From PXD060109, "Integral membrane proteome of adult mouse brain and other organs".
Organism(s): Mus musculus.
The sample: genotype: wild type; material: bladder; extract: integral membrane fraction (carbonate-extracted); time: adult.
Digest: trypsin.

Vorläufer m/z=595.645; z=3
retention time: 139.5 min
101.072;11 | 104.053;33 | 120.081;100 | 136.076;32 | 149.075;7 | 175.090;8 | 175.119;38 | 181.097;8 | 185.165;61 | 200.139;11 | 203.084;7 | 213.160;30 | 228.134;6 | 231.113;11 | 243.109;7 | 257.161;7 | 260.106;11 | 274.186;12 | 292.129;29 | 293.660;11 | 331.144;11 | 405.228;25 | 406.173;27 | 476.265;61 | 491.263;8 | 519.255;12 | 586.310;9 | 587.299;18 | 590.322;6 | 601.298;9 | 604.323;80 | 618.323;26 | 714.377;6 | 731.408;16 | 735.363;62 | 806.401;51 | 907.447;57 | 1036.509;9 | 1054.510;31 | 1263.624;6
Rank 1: LVYQNIFTAMQAMVR
Match confidence: secure
Close rivals: none found
Mods: none
Molecular formula: C80H129N21O21S2
Theoretical neutral mass: 1783.9113 Da
Explained intensity: 94%
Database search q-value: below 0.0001
Measured neutral mass: 1783.913 Da
Residues whose order the peaks leave open: L1-V2, Y3-N5
Ion assignments: 101.072 -> immonium Q, 104.053 -> immonium M, 120.081 -> immonium F, 136.076 -> immonium Y, 175.090 -> AM-CO internal, 175.119 -> y1, 185.165 -> a2, 200.139 -> NI-CO internal, 203.084 -> AM internal, 213.160 -> b2, 228.134 -> NI internal, 243.109 -> QN internal, 257.161 -> y2-NH3, 260.106 -> MQ internal, 274.186 -> y2, 292.129 -> YQ internal, 331.144 -> AMQ internal, 405.228 -> y3, 406.173 -> YQN internal, 476.265 -> y4, 519.255 -> YQNI internal, 587.299 -> y5-NH3, 601.298 -> b5-NH3, 604.323 -> y5, 618.323 -> b5, 714.377 -> b6-NH3, 731.408 -> b6, 735.363 -> y6, 806.401 -> y7, 907.447 -> y8, 1036.509 -> y9-H2O, 1054.510 -> y9, 1263.624 -> y11-H2O